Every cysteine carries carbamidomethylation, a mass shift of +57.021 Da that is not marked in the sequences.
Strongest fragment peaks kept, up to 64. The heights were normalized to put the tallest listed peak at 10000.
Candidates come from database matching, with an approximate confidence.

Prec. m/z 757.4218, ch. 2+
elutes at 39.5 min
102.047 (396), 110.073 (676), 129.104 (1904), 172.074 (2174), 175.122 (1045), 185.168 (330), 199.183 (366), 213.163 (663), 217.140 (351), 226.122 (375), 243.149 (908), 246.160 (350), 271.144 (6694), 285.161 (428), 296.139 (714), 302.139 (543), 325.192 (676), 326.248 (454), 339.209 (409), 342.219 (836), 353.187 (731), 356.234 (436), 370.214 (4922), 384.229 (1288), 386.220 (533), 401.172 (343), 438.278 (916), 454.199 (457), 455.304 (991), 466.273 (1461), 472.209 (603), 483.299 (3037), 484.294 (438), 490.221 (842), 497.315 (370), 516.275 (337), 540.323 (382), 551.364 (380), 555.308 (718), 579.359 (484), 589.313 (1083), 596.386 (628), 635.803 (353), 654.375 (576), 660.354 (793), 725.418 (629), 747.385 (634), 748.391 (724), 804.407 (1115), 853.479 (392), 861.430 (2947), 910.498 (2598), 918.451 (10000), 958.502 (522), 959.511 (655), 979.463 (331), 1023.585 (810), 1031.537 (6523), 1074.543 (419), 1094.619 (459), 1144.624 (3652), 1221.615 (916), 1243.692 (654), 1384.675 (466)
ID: GNVVIIGGGSAGTNAAR, 98%
Modified residues: none
Elemental formula: C62H108N22O22
Calculated monoisotopic mass: 1512.8009 Da
Error: +18.6 ppm
Backbone bonds with an ion: 12 of 16
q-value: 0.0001
Source protein: Alanine dehydrogenase (ald, A0A1D2KR64)
Position in protein: 168-184
Observed mass: 1512.829 Da
Residues whose order the peaks leave open: G1-N2, G12-A15
Identified fragments:
| m/z | ion |
|---|---|
| 175.12 | y1 |
| 246.16 | y2 |
| 589.31 | y6 |
| 660.35 | y7 |
| 747.39 | y8 |
| 804.41 | y9 |
| 861.43 | y10 |
| 918.45 | y11 |
| 1031.54 | y12 |
| 516.28 | y12++ |
| 1144.62 | y13 |
| 1243.69 | y14 |
| 172.07 | b2 |
| 271.14 | b3 |
| 370.21 | b4 |
| 483.30 | b5 |
| 596.39 | b6 |
| 353.19 | b4-NH3 |
| 466.27 | b5-NH3 |
| 579.36 | b6-NH3 |
| 243.15 | a3 |
| 342.22 | a4 |
| 455.30 | a5 |
| 185.17 | VI-CO internal |
| 213.16 | VI internal |
| 285.16 | IGGG internal |
| 326.25 | VII internal |

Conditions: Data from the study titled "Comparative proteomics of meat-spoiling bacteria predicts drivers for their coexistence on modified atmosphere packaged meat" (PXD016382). The sample: material: bacterial cells; medium: meat simulation medium; time: exponential growth phase. The proteins underwent trypsin digestion. Instrument: Q Exactive HF-X, HCD.